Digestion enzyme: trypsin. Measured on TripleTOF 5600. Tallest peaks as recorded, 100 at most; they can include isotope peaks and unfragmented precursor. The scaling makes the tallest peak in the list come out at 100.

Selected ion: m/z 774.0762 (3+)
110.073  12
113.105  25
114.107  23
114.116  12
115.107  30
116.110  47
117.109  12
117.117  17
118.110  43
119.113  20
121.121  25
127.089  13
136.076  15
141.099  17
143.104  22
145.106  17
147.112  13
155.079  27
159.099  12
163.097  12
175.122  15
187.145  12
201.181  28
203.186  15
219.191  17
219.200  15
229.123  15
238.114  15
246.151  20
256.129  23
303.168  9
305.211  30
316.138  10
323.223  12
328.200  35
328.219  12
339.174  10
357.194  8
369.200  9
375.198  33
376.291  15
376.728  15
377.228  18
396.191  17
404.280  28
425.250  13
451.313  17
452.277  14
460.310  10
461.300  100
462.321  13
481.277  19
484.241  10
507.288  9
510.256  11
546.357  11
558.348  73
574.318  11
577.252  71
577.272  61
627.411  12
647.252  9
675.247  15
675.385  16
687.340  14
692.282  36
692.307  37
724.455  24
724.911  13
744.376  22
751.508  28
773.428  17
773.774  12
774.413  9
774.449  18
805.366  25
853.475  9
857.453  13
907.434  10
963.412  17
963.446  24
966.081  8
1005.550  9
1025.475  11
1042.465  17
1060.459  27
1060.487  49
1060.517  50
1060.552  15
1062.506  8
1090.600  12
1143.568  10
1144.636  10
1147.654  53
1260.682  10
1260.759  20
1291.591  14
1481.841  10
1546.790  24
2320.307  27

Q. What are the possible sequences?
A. [+304.2054]-VGPPPPPSGGLPGTLN[+0.9840]SDEAR
Match probability: 99%

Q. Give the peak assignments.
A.
113.105: tag reporter
114.107: tag reporter
114.116: tag reporter
115.107: tag reporter
116.110: tag reporter
117.109: tag reporter
117.117: tag reporter
118.110: tag reporter
119.113: tag reporter
121.121: tag reporter
175.122: y(1)
246.151: y(2)
256.129: int(PGT)
305.211: whole tag
357.194: y(3)-18
375.198: y(3)
376.291: a(1)
404.280: b(1)
461.300: b(2)
484.241: int(PGTLN[+0.9840])
558.348: b(3)
577.252: y(5)
675.247: y(6)-17
692.282: y(6)
805.366: y(7)
963.446: y(9)
1042.465: y(10)-18
1060.487: y(10)
1090.600: b(9)
1147.654: b(10)

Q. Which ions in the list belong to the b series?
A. b1, b2, b3, b9 and b10.